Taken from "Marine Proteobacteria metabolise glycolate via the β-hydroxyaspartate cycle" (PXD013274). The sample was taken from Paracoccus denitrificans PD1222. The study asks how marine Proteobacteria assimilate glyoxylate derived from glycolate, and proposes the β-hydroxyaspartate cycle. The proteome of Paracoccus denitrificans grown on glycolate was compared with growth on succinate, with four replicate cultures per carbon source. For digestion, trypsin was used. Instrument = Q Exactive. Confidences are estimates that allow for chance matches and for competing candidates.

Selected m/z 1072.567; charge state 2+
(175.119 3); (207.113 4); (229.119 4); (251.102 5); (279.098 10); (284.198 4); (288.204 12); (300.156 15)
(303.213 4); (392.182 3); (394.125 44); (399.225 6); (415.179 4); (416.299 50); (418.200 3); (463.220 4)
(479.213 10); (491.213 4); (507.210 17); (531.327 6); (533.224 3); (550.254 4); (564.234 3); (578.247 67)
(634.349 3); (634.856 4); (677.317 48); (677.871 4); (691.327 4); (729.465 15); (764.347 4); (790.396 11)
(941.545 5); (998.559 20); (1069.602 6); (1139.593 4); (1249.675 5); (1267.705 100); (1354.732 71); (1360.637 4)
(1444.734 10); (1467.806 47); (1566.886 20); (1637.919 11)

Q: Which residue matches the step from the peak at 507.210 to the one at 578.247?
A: Here the gap is 71.037, a match for alanine (A) with its residue mass of 71.037.

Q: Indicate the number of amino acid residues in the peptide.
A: Residues: 20.

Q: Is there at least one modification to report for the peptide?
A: None.

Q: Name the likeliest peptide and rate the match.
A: {"DYDLAVLSPTAGPDVVDIRK": "99%"}

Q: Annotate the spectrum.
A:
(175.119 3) [?]; (207.113 4) [?]; (229.119 4) [internal-DL]; (251.102 5) [a2]; (279.098 10) [b2]; (284.198 4) [internal-LAV]; (288.204 12) [?]; (300.156 15) [internal-DLA]
(303.213 4) [y2]; (392.182 3) [internal-YDL]; (394.125 44) [b3]; (399.225 6) [internal-DLAV]; (415.179 4) [?]; (416.299 50) [y3]; (418.200 3) [?]; (463.220 4) [internal-YDLA]
(479.213 10) [a4]; (491.213 4) [?]; (507.210 17) [b4]; (531.327 6) [y4]; (533.224 3) [?]; (550.254 4) [a5]; (564.234 3) [?]; (578.247 67) [b5]
(634.349 3) [y12^2]; (634.856 4) [y12^2 13C]; (677.317 48) [b6]; (677.871 4) [y13^2]; (691.327 4) [?]; (729.465 15) [y6]; (764.347 4) [?]; (790.396 11) [b7]
(941.545 5) [y8]; (998.559 20) [y9]; (1069.602 6) [y10]; (1139.593 4) [?]; (1249.675 5) [y12-H2O]; (1267.705 100) [y12]; (1354.732 71) [y13]; (1360.637 4) [?]
(1444.734 10) [?]; (1467.806 47) [y14]; (1566.886 20) [y15]; (1637.919 11) [y16]